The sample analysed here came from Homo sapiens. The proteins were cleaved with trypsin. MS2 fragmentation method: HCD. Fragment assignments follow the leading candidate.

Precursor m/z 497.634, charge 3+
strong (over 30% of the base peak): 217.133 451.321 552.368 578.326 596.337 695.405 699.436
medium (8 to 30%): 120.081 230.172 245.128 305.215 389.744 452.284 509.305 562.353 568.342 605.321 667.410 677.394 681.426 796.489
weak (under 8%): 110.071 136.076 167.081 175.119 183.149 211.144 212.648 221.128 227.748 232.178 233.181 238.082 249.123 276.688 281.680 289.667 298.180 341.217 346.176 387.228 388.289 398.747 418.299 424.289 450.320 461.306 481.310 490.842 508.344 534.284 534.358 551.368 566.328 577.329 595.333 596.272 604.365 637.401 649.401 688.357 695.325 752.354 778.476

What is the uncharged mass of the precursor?
1489.880 Da. Working: subtract the proton mass 1.00728 from the m/z, then multiply by 3.

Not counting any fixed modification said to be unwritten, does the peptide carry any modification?
Yes. Reportable: a TMTpro tag on the N-terminus and a TMTpro tag on K8.

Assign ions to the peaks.
120.081 is imm(F) | 217.133 is internal PF-28 | 221.128 is internal FT-28 | 245.128 is internal PF | 249.123 is internal FT | 276.688 is y2(2+) | 305.215 is tag ion | 341.217 is y3-18(2+) | 346.176 is internal PFT | 389.744 is y4-18(2+) | 398.747 is y4(2+) | 424.289 is a1 | 451.321 is y1 | 452.284 is b1 | 481.310 is a2 | 509.305 is b2 | 534.358 is y2-18 | 552.368 is y2 | 568.342 is a3 | 578.326 is b3-18 | 596.337 is b3 | 667.410 is a4 | 677.394 is b4-18 | 681.426 is y3-18 | 695.405 is b4 | 699.436 is y3 | 778.476 is y4-18 | 796.489 is y4

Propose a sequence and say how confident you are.
(tmtpro)-FGSVPFTK(tmtpro) - near certain, 99%

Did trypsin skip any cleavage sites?
Zero missed sites.

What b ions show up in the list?
b1, b2, b3 and b4.

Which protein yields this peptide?
Exocyst complex component 7 (EXOC7, Q9UPT5), residues 703 to 710.